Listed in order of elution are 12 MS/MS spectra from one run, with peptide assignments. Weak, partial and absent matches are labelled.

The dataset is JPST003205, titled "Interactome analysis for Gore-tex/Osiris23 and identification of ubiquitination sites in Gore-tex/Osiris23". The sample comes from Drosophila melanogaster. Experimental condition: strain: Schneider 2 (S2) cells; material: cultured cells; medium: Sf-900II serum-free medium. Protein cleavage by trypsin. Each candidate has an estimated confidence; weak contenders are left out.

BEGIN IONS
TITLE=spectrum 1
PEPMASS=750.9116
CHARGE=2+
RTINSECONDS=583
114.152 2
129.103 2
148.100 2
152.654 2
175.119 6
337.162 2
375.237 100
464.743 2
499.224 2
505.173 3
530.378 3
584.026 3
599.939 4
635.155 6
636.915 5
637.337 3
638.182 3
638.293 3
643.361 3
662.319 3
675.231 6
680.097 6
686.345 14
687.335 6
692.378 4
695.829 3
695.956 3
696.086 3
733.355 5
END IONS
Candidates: not identified

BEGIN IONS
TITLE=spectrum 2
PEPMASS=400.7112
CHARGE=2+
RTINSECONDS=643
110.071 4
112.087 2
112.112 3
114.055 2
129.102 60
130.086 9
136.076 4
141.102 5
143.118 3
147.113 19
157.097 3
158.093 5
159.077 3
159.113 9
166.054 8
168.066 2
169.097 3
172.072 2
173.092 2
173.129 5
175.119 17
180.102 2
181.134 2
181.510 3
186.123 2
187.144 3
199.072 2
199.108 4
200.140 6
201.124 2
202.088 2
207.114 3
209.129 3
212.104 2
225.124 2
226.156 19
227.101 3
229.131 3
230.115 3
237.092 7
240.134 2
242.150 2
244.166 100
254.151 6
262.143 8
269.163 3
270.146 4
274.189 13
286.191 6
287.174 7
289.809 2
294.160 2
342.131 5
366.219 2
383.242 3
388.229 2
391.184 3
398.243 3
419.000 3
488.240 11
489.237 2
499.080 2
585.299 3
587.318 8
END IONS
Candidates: {"KSPEPDK": 0.40}
Assigned peaks:
147.11,y1
262.14,y2
488.24,y4
585.30,y5
270.15,b5²⁺
129.10,y1-H2O
130.09,y1-NH3
199.11,b2-NH3

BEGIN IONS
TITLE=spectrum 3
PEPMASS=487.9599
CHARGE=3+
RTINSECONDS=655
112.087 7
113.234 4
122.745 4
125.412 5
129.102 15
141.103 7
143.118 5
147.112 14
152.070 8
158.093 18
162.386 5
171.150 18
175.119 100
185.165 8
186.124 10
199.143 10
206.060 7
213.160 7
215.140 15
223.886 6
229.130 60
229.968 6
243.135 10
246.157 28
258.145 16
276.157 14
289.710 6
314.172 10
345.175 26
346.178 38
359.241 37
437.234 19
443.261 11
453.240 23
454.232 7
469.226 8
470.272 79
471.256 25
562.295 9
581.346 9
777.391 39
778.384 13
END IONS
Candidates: unidentified

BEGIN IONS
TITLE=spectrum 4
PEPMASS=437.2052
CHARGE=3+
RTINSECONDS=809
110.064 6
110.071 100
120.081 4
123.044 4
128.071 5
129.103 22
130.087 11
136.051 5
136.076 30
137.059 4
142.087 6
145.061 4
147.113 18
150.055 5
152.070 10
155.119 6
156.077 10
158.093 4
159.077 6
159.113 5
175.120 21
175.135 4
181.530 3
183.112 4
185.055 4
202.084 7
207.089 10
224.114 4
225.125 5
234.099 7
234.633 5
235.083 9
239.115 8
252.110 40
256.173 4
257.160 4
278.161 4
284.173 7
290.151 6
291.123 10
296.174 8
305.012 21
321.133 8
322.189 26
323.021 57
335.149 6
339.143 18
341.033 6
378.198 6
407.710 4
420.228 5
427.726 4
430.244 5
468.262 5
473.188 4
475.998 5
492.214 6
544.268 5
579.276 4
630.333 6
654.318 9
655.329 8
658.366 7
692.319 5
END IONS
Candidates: not identified

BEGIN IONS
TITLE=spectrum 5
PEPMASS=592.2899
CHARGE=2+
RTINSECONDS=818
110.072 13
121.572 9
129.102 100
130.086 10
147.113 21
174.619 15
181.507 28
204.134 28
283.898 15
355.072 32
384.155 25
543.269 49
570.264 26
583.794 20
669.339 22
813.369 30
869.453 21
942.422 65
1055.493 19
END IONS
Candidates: not identified

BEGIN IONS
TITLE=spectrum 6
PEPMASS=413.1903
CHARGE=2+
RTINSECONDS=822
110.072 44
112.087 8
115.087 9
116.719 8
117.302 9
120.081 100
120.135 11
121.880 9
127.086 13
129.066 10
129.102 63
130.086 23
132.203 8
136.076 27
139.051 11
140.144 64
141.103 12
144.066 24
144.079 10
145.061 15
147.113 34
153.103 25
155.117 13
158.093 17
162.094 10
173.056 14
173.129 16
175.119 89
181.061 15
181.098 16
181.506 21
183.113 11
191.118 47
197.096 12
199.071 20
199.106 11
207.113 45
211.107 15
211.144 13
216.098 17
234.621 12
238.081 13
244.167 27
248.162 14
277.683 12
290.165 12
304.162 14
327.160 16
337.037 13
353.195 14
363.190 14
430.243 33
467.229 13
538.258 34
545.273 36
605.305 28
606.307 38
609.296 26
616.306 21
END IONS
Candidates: {"DTAAYER": 0.85}
Monoisotopic mass: 824.3664 Da
Mass error: -0.5 ppm
Assigned peaks:
175.12,y1
304.16,y2
467.23,y3
538.26,y4
609.30,y5
158.09,y1-NH3
199.07,b2-H2O
112.09,imm. R-NH3
136.08,imm. Y

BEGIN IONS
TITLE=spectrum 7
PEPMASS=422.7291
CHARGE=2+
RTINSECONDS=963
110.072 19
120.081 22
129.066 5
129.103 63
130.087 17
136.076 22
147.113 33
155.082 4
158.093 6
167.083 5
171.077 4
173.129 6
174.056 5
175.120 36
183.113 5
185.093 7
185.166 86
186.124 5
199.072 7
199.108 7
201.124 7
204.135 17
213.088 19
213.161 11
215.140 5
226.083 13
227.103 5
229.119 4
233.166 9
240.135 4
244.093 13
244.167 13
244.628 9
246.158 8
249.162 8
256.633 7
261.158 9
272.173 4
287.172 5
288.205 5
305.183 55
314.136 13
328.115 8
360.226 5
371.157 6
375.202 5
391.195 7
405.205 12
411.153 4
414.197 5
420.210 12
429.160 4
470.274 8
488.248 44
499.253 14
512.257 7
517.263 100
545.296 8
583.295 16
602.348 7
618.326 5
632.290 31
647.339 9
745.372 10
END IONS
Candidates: {"VLQENNK": 0.70, "FLAHEAR at M+1": 0.15}
Another sequence also explains some of the peaks.
Assigned peaks under the best match:
147.11,y1
261.16,y2
375.20,y3
632.29,y5
745.37,y6
213.16,b2
129.10,y1-H2O
130.09,y1-NH3
185.17,a2

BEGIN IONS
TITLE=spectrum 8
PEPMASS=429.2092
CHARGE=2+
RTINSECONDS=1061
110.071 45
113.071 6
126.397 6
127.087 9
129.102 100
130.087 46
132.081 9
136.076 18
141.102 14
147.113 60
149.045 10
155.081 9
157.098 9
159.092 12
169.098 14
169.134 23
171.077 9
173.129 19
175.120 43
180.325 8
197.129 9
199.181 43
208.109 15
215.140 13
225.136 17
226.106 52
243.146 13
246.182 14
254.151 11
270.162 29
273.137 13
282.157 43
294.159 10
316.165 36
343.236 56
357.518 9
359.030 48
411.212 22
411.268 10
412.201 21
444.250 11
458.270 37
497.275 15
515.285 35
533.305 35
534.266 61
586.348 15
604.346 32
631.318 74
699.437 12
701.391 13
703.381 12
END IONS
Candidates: none found

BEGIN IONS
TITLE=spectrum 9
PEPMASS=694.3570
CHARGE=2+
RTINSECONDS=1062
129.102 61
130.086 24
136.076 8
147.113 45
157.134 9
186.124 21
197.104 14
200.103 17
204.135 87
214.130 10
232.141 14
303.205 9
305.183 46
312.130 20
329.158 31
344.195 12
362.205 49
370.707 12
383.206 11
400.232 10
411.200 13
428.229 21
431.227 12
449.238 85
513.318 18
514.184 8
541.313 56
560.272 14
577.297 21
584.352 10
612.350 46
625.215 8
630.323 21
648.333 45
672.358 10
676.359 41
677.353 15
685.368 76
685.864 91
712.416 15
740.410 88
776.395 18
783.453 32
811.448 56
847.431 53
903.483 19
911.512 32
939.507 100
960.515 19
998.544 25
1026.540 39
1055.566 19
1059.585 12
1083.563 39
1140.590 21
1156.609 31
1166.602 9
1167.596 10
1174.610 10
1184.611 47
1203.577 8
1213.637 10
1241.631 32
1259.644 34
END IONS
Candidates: unidentified
Some peaks fit a peptide that may have been co-isolated: GRDVIAQAQSGTGK/2 at m/z 694.37, with y1 147.11, y2 204.14, b2 214.13, y3 305.18, b3 329.16, y4 362.21, b4 428.23, y5 449.24, b5 541.31, y6 577.30, b6 612.35, y7 648.33, b7 740.41, y8 776.40, b8 811.45, y9 847.43, b9 939.51, y10 960.52, y11 1059.59, y12 1174.61, b13 1241.63

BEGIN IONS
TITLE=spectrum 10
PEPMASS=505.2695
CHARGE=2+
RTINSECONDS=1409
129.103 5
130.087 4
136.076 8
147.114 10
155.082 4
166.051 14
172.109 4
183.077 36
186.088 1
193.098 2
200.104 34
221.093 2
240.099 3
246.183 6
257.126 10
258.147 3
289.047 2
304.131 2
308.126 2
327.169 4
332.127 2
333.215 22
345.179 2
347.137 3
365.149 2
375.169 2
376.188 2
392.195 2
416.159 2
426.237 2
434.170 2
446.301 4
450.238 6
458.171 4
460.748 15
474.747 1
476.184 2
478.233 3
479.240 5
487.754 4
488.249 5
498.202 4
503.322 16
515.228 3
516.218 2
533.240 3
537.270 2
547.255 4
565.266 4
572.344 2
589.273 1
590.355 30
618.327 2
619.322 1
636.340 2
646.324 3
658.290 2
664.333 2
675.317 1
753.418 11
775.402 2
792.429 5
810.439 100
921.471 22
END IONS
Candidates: unknown

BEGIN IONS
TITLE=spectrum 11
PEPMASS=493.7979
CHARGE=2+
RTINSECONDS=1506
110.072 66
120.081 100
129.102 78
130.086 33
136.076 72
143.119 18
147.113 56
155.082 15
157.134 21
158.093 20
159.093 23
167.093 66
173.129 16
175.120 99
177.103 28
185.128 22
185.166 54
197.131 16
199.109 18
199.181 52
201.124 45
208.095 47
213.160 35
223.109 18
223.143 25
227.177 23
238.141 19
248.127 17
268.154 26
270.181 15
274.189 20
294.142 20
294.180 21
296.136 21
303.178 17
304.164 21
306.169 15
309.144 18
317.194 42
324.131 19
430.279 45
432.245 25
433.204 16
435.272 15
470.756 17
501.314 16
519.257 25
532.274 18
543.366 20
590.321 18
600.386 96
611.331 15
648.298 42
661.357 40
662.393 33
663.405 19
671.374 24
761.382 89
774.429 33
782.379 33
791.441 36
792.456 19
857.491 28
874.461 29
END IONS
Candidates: no peptide assigned

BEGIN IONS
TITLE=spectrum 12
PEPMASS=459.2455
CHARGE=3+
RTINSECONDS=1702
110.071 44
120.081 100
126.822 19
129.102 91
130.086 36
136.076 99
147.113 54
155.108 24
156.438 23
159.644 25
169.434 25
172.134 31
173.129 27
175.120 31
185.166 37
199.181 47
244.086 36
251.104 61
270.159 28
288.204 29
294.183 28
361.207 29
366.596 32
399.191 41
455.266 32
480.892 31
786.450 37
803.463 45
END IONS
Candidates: unidentified